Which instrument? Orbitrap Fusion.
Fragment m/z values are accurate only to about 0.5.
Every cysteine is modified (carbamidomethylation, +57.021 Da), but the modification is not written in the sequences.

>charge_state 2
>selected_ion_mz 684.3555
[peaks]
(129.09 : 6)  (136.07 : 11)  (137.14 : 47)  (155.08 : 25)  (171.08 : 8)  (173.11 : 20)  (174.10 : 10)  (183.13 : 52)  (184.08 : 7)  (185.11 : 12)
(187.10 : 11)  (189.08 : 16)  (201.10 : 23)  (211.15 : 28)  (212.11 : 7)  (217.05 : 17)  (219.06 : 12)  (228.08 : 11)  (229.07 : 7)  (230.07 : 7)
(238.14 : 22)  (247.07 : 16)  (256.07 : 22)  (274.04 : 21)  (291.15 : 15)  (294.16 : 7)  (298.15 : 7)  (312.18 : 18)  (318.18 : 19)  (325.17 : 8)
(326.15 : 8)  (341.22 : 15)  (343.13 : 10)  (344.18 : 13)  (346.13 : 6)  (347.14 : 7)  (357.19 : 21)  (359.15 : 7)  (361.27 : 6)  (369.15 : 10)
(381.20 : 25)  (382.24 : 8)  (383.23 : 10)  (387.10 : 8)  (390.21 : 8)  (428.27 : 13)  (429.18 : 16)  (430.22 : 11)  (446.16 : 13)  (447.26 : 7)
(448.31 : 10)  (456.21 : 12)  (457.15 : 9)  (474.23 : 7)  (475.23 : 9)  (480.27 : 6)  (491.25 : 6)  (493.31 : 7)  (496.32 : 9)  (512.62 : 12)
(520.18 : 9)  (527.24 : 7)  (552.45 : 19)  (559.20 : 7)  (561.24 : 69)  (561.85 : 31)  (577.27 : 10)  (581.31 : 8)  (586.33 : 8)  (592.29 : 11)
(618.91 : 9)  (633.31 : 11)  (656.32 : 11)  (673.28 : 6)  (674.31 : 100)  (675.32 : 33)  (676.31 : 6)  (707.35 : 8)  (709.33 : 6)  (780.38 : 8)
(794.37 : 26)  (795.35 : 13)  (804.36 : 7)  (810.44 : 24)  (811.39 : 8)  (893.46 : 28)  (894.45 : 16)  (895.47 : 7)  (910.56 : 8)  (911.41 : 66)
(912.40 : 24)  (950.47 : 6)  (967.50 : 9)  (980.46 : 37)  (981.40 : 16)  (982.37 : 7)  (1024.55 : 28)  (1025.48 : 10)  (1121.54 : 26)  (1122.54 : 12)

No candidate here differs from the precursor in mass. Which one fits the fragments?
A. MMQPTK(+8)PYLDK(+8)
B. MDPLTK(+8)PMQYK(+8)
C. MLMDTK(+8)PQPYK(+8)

Option B.

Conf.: firm, 99%
Assignments: 136.07 imm(Y), 137.14 y1-H2O+, 155.08 y1+, 219.06 a2+, 247.07 b2+, 318.18 y2+, 326.15 b3-H2O+, 344.18 b3+, 428.27 y3-H2O+, 429.18 a4+ or y3-NH3+, 446.16 y3+, 456.21 y7++, 457.15 b4+, 559.20 y4-H2O+, 561.24 y9++, 577.27 y4+, 618.91 y10++, 674.31 y5+, 810.44 y6+, 811.39 y6+ isotope, 893.46 y7-H2O+, 911.41 y7+, 912.40 y7+ isotope, 1024.55 y8+, 1025.48 y8+ isotope, 1121.54 y9+, 1122.54 y9+ isotope